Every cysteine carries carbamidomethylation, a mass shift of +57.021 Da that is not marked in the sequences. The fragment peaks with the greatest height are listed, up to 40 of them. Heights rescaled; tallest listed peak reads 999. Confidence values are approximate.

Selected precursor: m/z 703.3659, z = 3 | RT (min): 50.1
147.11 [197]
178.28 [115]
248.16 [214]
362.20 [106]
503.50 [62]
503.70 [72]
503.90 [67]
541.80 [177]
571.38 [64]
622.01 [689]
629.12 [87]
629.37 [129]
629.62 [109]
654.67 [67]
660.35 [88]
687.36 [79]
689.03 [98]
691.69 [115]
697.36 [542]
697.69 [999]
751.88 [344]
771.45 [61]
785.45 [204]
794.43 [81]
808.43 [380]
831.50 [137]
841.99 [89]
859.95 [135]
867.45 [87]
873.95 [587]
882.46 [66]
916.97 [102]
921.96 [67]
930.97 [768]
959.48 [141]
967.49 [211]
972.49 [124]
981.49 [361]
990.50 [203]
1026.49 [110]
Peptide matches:
1) EDLARLLRDYQELMNTK 0.90
Molecular formula: C90H150N26O30S
Calculated monoisotopic mass: 2107.0732 Da
Explained intensity: 71%
Cleavages seen: 9 of 16
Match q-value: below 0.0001
Measured neutral mass: 2107.076 Da
Residues whose order the peaks leave open: L3-D9, Y10-Q11
Marked peaks:
147.11 [197] y(1)
178.28 [115] unassigned
248.16 [214] y(2)
362.20 [106] y(3)
503.50 [62] unassigned
503.70 [72] unassigned
503.90 [67] unassigned
541.80 [177] b(9)^2
571.38 [64] unassigned
622.01 [689] y(15)^3
629.12 [87] unassigned
629.37 [129] unassigned
629.62 [109] unassigned
654.67 [67] unassigned
660.35 [88] y(16)^3
687.36 [79] b(11)^2
689.03 [98] unassigned
691.69 [115] unassigned
697.36 [542] prec-18^3
697.69 [999] prec-17^3
751.88 [344] b(12)^2
771.45 [61] unassigned
785.45 [204] unassigned
794.43 [81] unassigned
808.43 [380] b(13)^2
831.50 [137] unassigned
841.99 [89] unassigned
859.95 [135] unassigned
867.45 [87] y(14)-17^2
873.95 [587] b(14)^2
882.46 [66] unassigned
916.97 [102] unassigned
921.96 [67] b(15)-18^2
930.97 [768] b(15)^2
959.48 [141] unassigned
967.49 [211] unassigned
972.49 [124] b(16)-18^2
981.49 [361] b(16)^2
990.50 [203] unassigned
1026.49 [110] y(8)

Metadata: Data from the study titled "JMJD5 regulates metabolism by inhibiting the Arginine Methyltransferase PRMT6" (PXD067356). Organisms in this study: Homo sapiens and Mus musculus. The sample: genotype: JMJD5 wild type. Proteolysis was carried out with trypsin. Instrument and fragmentation method: Orbitrap Fusion Lumos, HCD.